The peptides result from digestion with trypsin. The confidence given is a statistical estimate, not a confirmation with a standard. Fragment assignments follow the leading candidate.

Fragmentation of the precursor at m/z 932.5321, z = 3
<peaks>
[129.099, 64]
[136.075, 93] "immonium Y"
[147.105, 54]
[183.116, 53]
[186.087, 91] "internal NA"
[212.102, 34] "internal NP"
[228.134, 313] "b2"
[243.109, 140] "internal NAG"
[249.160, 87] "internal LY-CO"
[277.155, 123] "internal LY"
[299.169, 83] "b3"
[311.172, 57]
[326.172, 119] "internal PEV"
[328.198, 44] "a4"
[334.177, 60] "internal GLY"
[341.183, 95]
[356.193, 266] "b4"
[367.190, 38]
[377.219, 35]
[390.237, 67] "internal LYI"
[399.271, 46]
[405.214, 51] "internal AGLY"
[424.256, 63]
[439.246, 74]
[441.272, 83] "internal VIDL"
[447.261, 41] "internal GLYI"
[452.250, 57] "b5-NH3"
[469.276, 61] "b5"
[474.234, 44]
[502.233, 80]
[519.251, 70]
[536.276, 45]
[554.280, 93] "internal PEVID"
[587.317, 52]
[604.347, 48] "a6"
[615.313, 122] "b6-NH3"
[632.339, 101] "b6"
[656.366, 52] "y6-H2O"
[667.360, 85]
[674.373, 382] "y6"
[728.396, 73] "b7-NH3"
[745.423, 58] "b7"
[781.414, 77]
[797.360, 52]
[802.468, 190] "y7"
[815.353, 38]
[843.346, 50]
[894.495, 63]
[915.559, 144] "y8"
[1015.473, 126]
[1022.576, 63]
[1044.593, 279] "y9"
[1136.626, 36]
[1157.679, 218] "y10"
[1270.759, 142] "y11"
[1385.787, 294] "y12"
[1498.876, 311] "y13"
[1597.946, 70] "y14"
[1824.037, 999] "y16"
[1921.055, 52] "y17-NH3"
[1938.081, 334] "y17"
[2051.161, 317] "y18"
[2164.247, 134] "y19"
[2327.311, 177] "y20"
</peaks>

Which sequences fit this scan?
  INAGLYILNPEVIDLIELKPTSIEK | firm, 99%

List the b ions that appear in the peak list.
b2, b3, b4, b5, b6 and b7.

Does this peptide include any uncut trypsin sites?
None present.

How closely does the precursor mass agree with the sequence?
Computed m/z 932.5317, giving +0.5 ppm error.

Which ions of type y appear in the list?
y6, y7, y8, y9, y10, y11, y12, y13, y14, y16, y17, y18, y19 and y20.